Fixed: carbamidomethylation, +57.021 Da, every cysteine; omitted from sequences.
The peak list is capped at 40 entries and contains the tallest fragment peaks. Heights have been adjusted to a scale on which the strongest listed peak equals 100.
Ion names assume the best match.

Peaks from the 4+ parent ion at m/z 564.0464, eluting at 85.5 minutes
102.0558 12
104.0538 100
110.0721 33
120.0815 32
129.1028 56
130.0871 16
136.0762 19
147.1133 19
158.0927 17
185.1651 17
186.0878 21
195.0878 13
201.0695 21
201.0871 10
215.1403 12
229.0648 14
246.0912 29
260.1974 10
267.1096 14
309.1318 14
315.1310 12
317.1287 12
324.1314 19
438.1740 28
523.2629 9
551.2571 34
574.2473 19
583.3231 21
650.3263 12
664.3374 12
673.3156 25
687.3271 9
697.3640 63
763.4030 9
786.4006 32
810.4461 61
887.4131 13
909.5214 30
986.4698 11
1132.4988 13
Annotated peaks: y1 at 147.1133, y2 at 260.1974, y5 at 583.3231, y6 at 697.3640, y7 at 810.4461, y8 at 909.5214, b2 at 246.0912, b3 at 317.1287, b11 at 1132.4988, y1-H2O at 129.1028, y1-NH3 at 130.0871, b2-NH3 at 229.0648, internal-NA-CO at 158.0927, internal-NA at 186.0878, internal-GH at 195.0878, internal-AE at 201.0871, internal-HE at 267.1096, internal-NGH at 309.1318, internal-NAE at 315.1310, internal-GHE at 324.1314, internal-NGHE at 438.1740, Imm-E at 102.0558, Imm-M at 104.0538, Imm-H at 110.0721
Possible identities:
#1 MNAEIGTKGDDVLVINGHEIK: fairly confident, 90%
PTMs: none
Matched intensity: 69%
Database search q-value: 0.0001
Observed mass: 2252.156 Da
Order not fixed by the main ion series: M1-N2, E4-D11, V12-L13, G17-E19

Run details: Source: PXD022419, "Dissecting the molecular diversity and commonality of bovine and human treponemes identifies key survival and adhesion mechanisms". Proteolysis was carried out with trypsin. Acquisition instrument: Q Exactive.